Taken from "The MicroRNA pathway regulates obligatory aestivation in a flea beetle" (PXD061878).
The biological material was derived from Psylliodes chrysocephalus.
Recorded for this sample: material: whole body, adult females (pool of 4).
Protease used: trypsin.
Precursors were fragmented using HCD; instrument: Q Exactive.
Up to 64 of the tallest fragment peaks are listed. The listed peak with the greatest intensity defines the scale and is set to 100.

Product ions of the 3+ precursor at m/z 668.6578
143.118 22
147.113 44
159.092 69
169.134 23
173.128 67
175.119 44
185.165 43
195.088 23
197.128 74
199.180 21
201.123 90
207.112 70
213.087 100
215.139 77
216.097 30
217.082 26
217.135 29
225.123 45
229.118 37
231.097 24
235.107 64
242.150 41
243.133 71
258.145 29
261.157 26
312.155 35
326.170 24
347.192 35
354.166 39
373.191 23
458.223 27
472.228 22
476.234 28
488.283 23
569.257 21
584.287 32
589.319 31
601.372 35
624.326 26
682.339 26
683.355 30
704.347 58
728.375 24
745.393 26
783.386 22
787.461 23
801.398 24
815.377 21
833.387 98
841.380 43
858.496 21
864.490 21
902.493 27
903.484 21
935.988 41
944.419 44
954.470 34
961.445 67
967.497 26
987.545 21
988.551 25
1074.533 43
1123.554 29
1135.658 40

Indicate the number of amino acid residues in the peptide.
Length: 17 residues.

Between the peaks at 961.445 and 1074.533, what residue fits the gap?
Gap 113.088: leucine or isoleucine (L/I), residue mass 113.084.

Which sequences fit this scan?
ELESQLTELQEDLEAEK (confidence 99%)

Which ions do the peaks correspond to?
147.11 y1 | 215.14 a2 | 225.12 b2-H2O | 243.13 b2 | 258.15 y2-H2O | 347.19 y3 | 354.17 b3-H2O | 458.22 y4-H2O | 476.23 y4 | 569.26 b5-H2O | 589.32 y5 | 682.34 b6-H2O | 704.35 y6 | 783.39 b7-H2O | 801.40 b7 | 815.38 y7-H2O | 833.39 y7 | 944.42 y8-NH3 | 961.45 y8 | 1074.53 y9

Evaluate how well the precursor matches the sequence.
Theoretical m/z = 668.6600, thus error = -3.3 ppm.

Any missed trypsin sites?
None present.

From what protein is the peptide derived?
Myosin heavy chain, non-muscle (PSYICH_LOCUS2261, A0A9P0CKH4), residues 1124 to 1140.